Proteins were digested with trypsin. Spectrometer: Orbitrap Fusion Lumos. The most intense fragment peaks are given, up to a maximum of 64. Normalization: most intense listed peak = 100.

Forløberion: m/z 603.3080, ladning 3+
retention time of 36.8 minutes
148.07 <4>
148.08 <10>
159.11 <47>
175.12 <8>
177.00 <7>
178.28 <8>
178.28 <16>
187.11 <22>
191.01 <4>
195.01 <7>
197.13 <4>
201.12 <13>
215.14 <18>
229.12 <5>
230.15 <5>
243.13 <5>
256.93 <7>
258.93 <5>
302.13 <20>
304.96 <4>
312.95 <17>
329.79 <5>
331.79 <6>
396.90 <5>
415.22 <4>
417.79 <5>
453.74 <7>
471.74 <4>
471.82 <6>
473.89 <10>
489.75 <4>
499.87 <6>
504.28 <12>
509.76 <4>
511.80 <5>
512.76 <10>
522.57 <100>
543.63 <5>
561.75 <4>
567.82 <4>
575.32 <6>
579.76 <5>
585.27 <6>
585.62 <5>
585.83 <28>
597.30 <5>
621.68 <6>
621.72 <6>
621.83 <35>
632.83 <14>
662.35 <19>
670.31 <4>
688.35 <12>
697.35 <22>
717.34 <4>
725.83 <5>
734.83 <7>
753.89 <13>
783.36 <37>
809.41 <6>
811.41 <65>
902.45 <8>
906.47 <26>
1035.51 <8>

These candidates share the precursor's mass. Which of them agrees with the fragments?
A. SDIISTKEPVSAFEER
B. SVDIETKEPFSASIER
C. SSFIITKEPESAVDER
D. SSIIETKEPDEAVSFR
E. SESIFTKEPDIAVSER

Option B. Match counts for b and y ions: 2 for A, 16 for B, 1 for C, 1 for D and 1 for E.

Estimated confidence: 99%
Peak assignments: 159.11 [a2]; 175.12 [y1]; 187.11 [b2]; 201.12 [int SI]; 215.14 [int IE-CO]; 229.12 [int DI]; 230.15 [int TK]; 243.13 [int IE]; 302.13 [b3]; 415.22 [b4]; 453.74 [y8++]; 504.28 [y4]; 575.32 [y5]; 597.30 [precursor-H2O+++]; 632.83 [y11++]; 662.35 [y6]; 688.35 [y12-H2O++]; 697.35 [y12++]; 753.89 [y13++]; 809.41 [y7]; 811.41 [y14++]; 902.45 [b8]; 906.47 [y8]; 1035.51 [y9]